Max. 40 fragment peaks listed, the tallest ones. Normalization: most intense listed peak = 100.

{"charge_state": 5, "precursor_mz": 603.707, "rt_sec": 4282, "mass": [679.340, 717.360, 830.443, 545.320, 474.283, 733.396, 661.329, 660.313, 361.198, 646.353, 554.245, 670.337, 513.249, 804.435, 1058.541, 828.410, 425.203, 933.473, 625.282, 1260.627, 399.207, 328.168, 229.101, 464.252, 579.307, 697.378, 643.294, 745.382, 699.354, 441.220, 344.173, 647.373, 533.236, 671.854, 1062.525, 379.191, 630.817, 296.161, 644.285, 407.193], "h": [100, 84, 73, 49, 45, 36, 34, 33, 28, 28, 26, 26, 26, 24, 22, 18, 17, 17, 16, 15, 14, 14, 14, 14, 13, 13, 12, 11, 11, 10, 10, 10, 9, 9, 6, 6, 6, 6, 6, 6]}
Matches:
1) KGMDTLALPMVANFPAPPTEEASTAIWR | 99%
Mods: none
Calculated mass: 3013.5041 Da
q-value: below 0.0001
Protein: Soluble lytic murein transglycosylase SdpA (sdpA, A0A0H3C7P1)
Residues: 278-305
Protein's organism: Caulobacter vibrioides
Precursor neutral mass: 3013.499 Da
Order not shown by the fragments: K1-T5, L6-A7, A12-N13, P15-A16, P18-T19, S23-T24, W27-R28
Fragment assignments: y12^2 at 679.340, b7 at 717.360, b8 at 830.443, y4 at 545.320, y3 at 474.283, y6 at 733.396, internal PMVANF at 660.313, y2 at 361.198, internal PPTEE at 554.245, y12-H2O^2 at 670.337, internal PMVAN at 513.249, y7 at 804.435, b10 at 1058.541, y15-NH3^2 at 828.410, internal PPTE at 425.203, y8 at 933.473, internal PPTEEA at 625.282, y11 at 1260.627, internal PMVA at 399.207, internal PMV at 328.168, internal PM at 229.101, b9^2 at 464.252, b11^2 at 579.307, b14^2 at 745.382, b7-H2O at 699.354, y2-NH3 at 344.173, b5 at 533.236, b13^2 at 671.854, y9 at 1062.525, y11^2 at 630.817, internal PPT at 296.161

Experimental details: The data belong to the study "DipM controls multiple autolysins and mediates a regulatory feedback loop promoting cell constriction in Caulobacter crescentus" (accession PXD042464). The sample originates from Caulobacter vibrioides. Protease used: trypsin. The instrument was Q Exactive Plus, and the fragmentation method was HCD.